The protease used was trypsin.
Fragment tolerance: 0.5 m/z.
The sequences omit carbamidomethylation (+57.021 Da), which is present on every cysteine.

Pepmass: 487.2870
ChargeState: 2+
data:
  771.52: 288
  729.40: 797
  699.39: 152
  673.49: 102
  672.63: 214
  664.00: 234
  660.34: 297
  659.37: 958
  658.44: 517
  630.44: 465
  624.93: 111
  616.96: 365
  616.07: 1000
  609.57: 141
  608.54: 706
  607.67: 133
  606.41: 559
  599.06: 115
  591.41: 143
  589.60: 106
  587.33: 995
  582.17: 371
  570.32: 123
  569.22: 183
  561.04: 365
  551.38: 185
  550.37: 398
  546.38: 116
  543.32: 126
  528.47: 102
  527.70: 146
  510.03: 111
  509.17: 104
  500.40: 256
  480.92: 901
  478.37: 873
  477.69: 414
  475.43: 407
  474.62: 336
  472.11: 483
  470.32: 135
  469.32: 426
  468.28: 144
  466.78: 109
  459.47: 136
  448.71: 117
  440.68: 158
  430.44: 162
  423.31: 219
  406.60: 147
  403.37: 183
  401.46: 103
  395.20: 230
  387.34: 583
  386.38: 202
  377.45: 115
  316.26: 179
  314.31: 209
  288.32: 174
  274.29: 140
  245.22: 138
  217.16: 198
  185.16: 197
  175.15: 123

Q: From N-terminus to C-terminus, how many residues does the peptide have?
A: 9 residues long.

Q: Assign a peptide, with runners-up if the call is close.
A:
#1 SDLASIVLR (0.99)

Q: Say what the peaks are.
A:
y5 or b6 587.33
prec-H2O++ 478.37
y3 387.34
y6 658.44
y7 771.52
y4 500.40
y7++ 386.38
b2-H2O 185.16
b3 316.26
y2 288.32
y1 or a2 175.15

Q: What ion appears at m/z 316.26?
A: At m/z 316.26: b3, corresponding to the first 3 residues (SDL), charge 1+.